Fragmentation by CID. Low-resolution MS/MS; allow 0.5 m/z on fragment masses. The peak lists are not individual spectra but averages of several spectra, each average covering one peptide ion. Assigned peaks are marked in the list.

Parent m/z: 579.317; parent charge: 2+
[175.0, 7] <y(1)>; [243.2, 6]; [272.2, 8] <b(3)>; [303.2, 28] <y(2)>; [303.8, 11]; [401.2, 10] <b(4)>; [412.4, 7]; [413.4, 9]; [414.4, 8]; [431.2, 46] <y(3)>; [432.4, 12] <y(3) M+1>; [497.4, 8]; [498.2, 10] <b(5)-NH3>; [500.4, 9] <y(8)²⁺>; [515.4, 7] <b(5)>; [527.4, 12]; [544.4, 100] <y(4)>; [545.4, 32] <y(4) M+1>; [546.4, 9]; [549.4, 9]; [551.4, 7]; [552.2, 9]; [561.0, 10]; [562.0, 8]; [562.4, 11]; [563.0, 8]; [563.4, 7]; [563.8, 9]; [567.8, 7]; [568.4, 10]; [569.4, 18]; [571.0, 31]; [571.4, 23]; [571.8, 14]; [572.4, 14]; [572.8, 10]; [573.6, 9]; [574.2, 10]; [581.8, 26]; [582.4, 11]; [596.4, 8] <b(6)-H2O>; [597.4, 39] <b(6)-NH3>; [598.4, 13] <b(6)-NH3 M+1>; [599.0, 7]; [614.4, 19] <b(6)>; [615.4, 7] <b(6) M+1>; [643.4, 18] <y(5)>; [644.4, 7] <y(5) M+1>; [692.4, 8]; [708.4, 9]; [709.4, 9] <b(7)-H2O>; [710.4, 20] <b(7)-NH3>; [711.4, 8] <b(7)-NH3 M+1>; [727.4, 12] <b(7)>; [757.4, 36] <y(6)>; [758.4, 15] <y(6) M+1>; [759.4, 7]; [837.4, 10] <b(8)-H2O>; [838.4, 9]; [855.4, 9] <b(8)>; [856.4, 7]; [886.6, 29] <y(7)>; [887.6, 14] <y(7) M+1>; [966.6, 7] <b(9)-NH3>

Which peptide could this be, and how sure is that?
{"TGIENVLQQR": "firm, 99%"}

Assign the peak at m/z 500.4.
The peak at m/z 500.4 is y(8)²⁺: the last 8 residues (IENVLQQR), charge 2+.

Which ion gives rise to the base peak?
The peak at m/z 544.4 is assigned to y(4), which represents the last 4 residues (LQQR), charge 1+.

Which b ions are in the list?
b3, b4, b5, b6, b7 and b8.

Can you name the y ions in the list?
y1, y2, y3, y4, y5, y6, y7 and y8.